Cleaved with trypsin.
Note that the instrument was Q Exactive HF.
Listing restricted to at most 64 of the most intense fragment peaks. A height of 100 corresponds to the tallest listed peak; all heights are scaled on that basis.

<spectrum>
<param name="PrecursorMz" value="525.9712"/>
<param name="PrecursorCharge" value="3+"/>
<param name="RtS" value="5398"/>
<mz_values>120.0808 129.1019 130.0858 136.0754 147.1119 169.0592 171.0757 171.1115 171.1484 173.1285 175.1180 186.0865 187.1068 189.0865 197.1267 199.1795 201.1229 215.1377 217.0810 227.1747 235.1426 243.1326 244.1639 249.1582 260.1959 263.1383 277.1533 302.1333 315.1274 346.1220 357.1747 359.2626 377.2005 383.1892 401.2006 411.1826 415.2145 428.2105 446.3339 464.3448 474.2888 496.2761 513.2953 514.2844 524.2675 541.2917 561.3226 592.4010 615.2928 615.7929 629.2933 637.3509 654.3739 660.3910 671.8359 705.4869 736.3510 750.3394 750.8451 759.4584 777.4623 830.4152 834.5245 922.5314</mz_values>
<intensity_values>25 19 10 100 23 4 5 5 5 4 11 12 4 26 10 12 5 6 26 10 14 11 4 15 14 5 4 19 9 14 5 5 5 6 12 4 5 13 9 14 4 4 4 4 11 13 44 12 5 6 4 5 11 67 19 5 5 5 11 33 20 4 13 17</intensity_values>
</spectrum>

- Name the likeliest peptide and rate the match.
  ANELLLYVVSDVLK
Posterior probability: 99%

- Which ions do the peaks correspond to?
  129.1019 y1-H2O, 130.0858 y1-NH3, 136.0754 Imm-Y, 147.1119 y1, 169.0592 b2-NH3, 186.0865 b2, 187.1068 internal VS, 199.1795 internal LL-CO, 215.1377 internal EL-CO, 227.1747 internal LL, 235.1426 internal YV-CO, 243.1326 internal EL, 249.1582 internal LY-CO, 260.1959 y2, 263.1383 internal YV, 277.1533 internal LY, 302.1333 internal VSD, 315.1274 b3, 357.1747 internal NEL, 359.2626 y3, 401.2006 internal VVSD, 411.1826 b4-NH3, 415.2145 internal SDVL, 428.2105 b4, 474.2888 y4, 524.2675 b5-NH3, 541.2917 b5, 561.3226 y5, 637.3509 b6-NH3, 654.3739 b6, 660.3910 y6, 759.4584 y7, 922.5314 y8

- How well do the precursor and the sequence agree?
  Calc. m/z 525.9713, error -0.1 ppm.

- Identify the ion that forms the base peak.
  That peak, m/z 136.0754, is Imm-Y: the immonium ion of tyrosine.